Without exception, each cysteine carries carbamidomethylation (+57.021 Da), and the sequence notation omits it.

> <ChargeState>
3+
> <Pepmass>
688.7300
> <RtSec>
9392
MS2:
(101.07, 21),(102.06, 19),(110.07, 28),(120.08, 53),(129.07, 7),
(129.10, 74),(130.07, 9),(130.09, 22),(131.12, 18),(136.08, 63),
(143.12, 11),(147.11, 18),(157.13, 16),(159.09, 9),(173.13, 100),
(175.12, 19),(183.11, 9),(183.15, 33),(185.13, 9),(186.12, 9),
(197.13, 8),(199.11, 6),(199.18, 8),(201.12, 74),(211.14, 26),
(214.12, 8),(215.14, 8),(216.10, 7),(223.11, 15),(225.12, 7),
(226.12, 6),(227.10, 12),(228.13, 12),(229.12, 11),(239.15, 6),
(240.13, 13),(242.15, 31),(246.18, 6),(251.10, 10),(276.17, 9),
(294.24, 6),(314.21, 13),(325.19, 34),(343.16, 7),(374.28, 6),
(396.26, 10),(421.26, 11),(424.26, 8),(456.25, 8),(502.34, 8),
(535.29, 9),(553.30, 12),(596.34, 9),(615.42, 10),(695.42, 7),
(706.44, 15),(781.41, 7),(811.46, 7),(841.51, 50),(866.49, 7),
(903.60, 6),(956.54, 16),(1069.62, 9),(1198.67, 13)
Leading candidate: SLLQPLNVEIDPEIQKVK with an M+1 precursor
Match probability: 0.90
Also possible: none close
Mods: none
Chemical formula: C93H159N23O29
Calculated mass: 2062.1674 Da
Share of listed intensity explained: 51%
Backbone bonds with an ion: 12 of 17
Protein match: Keratin, type II cytoskeletal 1 (KRT1, P04264)
Taxon: Homo sapiens
Precursor neutral mass: 2063.168 Da (M+1 peak)
Order not shown by the fragments: S1-L2, P5-V8, P12-E13
Interpreted peaks:
imm Q	101.07
imm E	102.06
y1-H2O	129.10
y1-NH3	130.09
y1	147.11
a2	173.13
b2-H2O	183.11
b2	201.12
y2	246.18
b3	314.21
internal PLN	325.19
internal NVE	343.16
y3	374.28
y7++	421.26
b4-H2O	424.26
internal LNVE	456.25
y4	502.34
internal PLNVE	553.30
internal PEIQK	596.34
y5	615.42
y14++	811.46
y7	841.51
y15-H2O++	866.49
y8	956.54
y9	1069.62
y10	1198.67

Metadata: Sample origin: Homo sapiens. Sample conditions: material: peripheral blood mononuclear cells; treatment: untreated control; extract: nuclear proteins; method: Q Exactive LC-MS/MS. Note that fragmentation was by HCD.